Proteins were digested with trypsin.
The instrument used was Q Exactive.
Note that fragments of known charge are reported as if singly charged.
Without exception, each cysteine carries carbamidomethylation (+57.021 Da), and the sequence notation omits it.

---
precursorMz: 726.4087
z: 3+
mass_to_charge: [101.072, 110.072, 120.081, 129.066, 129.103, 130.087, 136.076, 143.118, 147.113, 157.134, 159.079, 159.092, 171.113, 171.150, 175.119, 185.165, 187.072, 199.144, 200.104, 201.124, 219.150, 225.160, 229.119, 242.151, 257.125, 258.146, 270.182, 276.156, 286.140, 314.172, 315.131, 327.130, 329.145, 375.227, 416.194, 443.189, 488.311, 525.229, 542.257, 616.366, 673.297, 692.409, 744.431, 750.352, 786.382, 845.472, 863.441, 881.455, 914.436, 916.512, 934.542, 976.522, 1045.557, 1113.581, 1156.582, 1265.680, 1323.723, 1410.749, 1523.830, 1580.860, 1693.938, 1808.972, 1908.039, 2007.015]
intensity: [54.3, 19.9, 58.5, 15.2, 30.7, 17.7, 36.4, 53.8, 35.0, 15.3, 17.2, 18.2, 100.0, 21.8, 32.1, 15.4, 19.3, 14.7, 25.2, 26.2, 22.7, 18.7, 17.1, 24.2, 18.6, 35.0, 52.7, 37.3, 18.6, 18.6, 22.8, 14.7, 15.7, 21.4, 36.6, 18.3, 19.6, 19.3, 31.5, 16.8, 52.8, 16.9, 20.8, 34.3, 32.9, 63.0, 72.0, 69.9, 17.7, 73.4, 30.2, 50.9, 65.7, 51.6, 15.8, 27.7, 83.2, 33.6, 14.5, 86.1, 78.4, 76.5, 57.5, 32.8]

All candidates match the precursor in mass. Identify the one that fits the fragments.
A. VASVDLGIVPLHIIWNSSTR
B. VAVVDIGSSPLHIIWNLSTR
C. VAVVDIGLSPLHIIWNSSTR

It is C, VAVVDIGLSPLHIIWNSSTR.

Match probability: 0.99
Fragment annotation: 110.072 H immonium, 143.118 a2, 159.092 W immonium, 171.113 b2, 171.150 internal VV-CO, 175.119 y1, 199.144 internal VV, 201.124 internal LS, 229.119 internal DI, 258.146 internal GLS, 270.182 b3, 286.140 internal DIG, 314.172 internal VVD, 750.352 y6, 863.441 y7, 976.522 y8, 1113.581 y9, 1323.723 y11, 1410.749 y12, 1523.830 y13, 1580.860 y14, 1693.938 y15, 1808.972 y16, 1908.039 y17